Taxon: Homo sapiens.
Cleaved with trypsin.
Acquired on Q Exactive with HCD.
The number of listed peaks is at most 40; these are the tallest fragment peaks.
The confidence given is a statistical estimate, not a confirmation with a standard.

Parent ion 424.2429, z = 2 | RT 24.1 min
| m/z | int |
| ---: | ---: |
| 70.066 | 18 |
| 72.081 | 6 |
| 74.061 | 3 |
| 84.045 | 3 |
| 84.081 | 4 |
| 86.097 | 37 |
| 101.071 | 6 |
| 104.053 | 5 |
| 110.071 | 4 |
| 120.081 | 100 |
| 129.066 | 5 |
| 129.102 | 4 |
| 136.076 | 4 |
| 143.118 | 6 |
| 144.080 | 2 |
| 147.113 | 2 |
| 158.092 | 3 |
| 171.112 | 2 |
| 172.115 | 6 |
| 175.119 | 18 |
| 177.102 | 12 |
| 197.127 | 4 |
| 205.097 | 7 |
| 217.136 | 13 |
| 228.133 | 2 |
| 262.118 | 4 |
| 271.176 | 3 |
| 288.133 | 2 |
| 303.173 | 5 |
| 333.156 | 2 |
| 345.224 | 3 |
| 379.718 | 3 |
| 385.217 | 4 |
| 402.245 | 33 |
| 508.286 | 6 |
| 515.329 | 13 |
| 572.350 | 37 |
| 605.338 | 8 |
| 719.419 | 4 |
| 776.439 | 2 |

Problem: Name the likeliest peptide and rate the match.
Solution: AGFGLGGLR, 99%

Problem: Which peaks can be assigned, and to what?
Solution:
  175.119 y1
  345.224 y3
  402.245 y4
  515.329 y5
  572.350 y6
  719.419 y7
  776.439 y8
  129.066 b2
  333.156 b4
  158.092 y1-NH3
  271.176 y2-NH3
  385.217 y4-NH3
  101.071 a2
  143.118 int(GL-CO)
  171.112 int(GL)
  177.102 int(GF-CO)
  205.097 int(GF)
  228.133 int(GLG)
  262.118 int(GFG)
  86.097 imm L/I
  120.081 imm F

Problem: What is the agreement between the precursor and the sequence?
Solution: We calculate m/z 424.2429, so the error is +0.1 ppm.

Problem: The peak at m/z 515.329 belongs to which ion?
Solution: Ion y5 is the peak at m/z 515.329: the last 5 residues (LGGLR), charge 1+.

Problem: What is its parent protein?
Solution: 4-hydroxyphenylpyruvate dioxygenase-like protein (HPDL, Q96IR7), residues 205 to 213.

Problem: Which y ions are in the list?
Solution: y1, y3, y4, y5, y6, y7 and y8.